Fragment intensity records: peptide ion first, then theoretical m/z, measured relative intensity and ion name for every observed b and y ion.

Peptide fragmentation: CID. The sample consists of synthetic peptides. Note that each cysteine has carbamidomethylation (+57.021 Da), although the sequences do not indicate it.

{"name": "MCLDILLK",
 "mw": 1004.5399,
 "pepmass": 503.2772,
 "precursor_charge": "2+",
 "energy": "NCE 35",
 "ions": {"147.113": [3, "y1"], "260.197": [12, "y2"], "292.078": [39, "b2"], "301.200": [2, "y5²⁺"], "373.281": [12, "y3"], "405.162": [10, "b3"], "437.757": [21, "y7²⁺"], "486.365": [74, "y4"], "520.189": [8, "b4"], "601.392": [20, "y5"], "633.273": [11, "b5"], "714.476": [100, "y6"], "746.358": [25, "b6"], "859.442": [11, "b7"], "874.507": [34, "y7"]}}

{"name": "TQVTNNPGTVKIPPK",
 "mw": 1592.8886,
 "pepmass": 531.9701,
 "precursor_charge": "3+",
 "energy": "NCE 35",
 "ions": {"171.113": [1, "y3²⁺"], "230.114": [18, "b2"], "244.166": [2, "y2"], "329.182": [5, "b3"], "341.218": [4, "y3"], "341.237": [4, "y6²⁺"], "391.760": [1, "y7²⁺"], "420.271": [1, "y8²⁺"], "430.230": [2, "b4"], "454.302": [2, "y4"], "468.797": [5, "y9²⁺"], "525.819": [28, "y10²⁺"], "582.840": [6, "y11²⁺"], "627.346": [2, "b12²⁺"], "633.364": [31, "y12²⁺"], "658.315": [1, "b6"], "675.872": [2, "b13²⁺"], "681.466": [2, "y6"], "682.898": [100, "y13²⁺"], "724.399": [4, "b14²⁺"], "746.928": [1, "y14²⁺"], "755.368": [1, "b7"], "782.513": [1, "y7"], "812.390": [1, "b8"], "839.535": [1, "y8"], "913.437": [1, "b9"], "936.588": [2, "y9"], "1012.506": [1, "b10"], "1050.631": [1, "y10"], "1140.601": [1, "b11"], "1253.685": [1, "b12"]}}

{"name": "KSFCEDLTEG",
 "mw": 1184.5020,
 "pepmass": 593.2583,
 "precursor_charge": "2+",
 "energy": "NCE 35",
 "ions": {"205.082": [10, "y2"], "216.134": [1, "b2"], "306.130": [13, "y3"], "363.203": [3, "b3"], "384.155": [1, "b6²⁺"], "419.214": [3, "y4"], "440.697": [2, "b7²⁺"], "491.221": [15, "b8²⁺"], "523.233": [9, "b4"], "534.241": [8, "y5"], "555.742": [100, "b9²⁺"], "652.276": [11, "b5"], "663.283": [5, "y6"], "767.303": [8, "b6"], "823.314": [4, "y7"], "880.387": [51, "b7"], "970.382": [1, "y8"], "981.435": [84, "b8"], "1057.414": [1, "y9"], "1110.477": [1, "b9"]}}

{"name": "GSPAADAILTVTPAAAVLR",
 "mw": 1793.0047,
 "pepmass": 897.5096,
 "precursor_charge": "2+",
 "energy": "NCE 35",
 "ions": {"288.203": [1, "y2"], "313.151": [1, "b4"], "384.188": [1, "b5"], "387.271": [1, "y3"], "449.279": [1, "y9²⁺"], "458.309": [2, "y4"], "499.215": [1, "b6"], "529.346": [2, "y5"], "556.345": [1, "y11²⁺"], "570.252": [2, "b7"], "600.383": [2, "y6"], "648.406": [1, "y13²⁺"], "683.336": [15, "b8"], "697.436": [55, "y7"], "741.438": [1, "y15²⁺"], "796.420": [22, "b9"], "798.483": [100, "y8"], "825.483": [10, "y17²⁺"], "868.999": [14, "y18²⁺"], "897.468": [1, "b10"], "897.552": [1, "y9"], "996.536": [25, "b11"], "998.599": [38, "y10"], "1097.584": [26, "b12"], "1111.683": [32, "y11"], "1194.636": [1, "b13"], "1224.767": [7, "y12"], "1265.674": [1, "b14"], "1295.805": [3, "y13"], "1336.711": [2, "b15"], "1407.748": [2, "b16"], "1410.832": [2, "y14"], "1481.869": [1, "y15"], "1506.816": [1, "b17"], "1552.906": [1, "y16"], "1619.900": [1, "b18"]}}

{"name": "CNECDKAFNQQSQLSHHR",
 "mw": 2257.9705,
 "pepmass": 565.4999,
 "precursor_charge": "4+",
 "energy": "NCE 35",
 "ions": {"175.119": [5, "y1"], "217.122": [1, "y5³⁺"], "225.122": [5, "y3²⁺"], "259.809": [1, "y6³⁺"], "268.638": [1, "y4²⁺"], "275.081": [16, "b2"], "312.178": [11, "y2"], "325.180": [4, "y5²⁺"], "331.506": [4, "y8³⁺"], "374.192": [3, "y9³⁺"], "389.209": [6, "y6²⁺"], "404.123": [14, "b3"], "404.142": [14, "b6²⁺"], "412.206": [9, "y10³⁺"], "432.725": [28, "y7²⁺"], "439.660": [7, "b7²⁺"], "449.237": [17, "y3"], "461.229": [11, "y11³⁺"], "484.908": [7, "y12³⁺"], "496.755": [27, "y8²⁺"], "513.194": [11, "b8²⁺"], "527.606": [36, "y13³⁺"], "536.269": [27, "y4"], "560.784": [3, "y9²⁺"], "565.948": [1, "y14³⁺"], "570.216": [1, "b9²⁺"], "617.805": [76, "y10²⁺"], "619.292": [78, "y15³⁺"], "634.245": [6, "b10²⁺"], "649.353": [19, "y5"], "662.306": [100, "y16³⁺"], "679.181": [10, "b5"], "691.340": [60, "y11²⁺"], "695.627": [10, "b17³⁺"], "698.274": [9, "b11²⁺"], "700.321": [38, "y17³⁺"], "726.858": [23, "y12²⁺"], "777.411": [5, "y6"], "805.820": [2, "b13²⁺"], "807.276": [7, "b6"], "848.419": [3, "y14²⁺"], "862.362": [4, "b14²⁺"], "864.443": [8, "y7"], "878.313": [5, "b7"], "905.878": [2, "b15²⁺"], "928.434": [2, "y15²⁺"], "974.407": [3, "b16²⁺"], "992.502": [4, "y8"], "1025.381": [4, "b8"], "1139.424": [2, "b9"], "1482.574": [1, "b12"]}}

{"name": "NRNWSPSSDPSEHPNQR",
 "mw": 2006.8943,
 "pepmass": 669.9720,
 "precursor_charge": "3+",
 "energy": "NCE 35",
 "ions": {"209.114": [1, "y3²⁺"], "257.640": [1, "y4²⁺"], "271.151": [1, "b2"], "286.140": [1, "b4²⁺"], "303.178": [1, "y2"], "326.170": [5, "y5²⁺"], "329.656": [1, "b5²⁺"], "378.183": [1, "b6²⁺"], "385.194": [1, "b3"], "390.691": [2, "y6²⁺"], "417.220": [2, "y3"], "434.207": [5, "y7²⁺"], "465.215": [2, "b8²⁺"], "482.733": [100, "y8²⁺"], "514.273": [49, "y4"], "522.728": [2, "b9²⁺"], "540.247": [2, "y9²⁺"], "571.255": [6, "b10²⁺"], "571.274": [6, "b4"], "583.763": [3, "y10²⁺"], "627.279": [4, "y11²⁺"], "651.332": [31, "y5"], "658.306": [22, "b5"], "675.805": [1, "y12²⁺"], "679.292": [1, "b12²⁺"], "719.321": [4, "y13²⁺"], "747.821": [18, "b13²⁺"], "755.358": [1, "b6"], "780.375": [6, "y6"], "796.348": [1, "b14²⁺"], "812.361": [1, "y14²⁺"], "842.390": [3, "b7"], "853.369": [2, "b15²⁺"], "867.407": [7, "y7"], "869.382": [3, "y15²⁺"], "917.399": [2, "b16²⁺"], "929.422": [3, "b8"], "947.433": [1, "y16²⁺"], "964.460": [10, "y8"], "1044.449": [79, "b9"], "1079.486": [1, "y9"], "1141.502": [1, "b10"], "1166.518": [1, "y10"], "1228.534": [1, "b11"], "1253.551": [1, "y11"], "1350.603": [1, "y12"], "1357.577": [5, "b12"], "1494.636": [1, "b13"]}}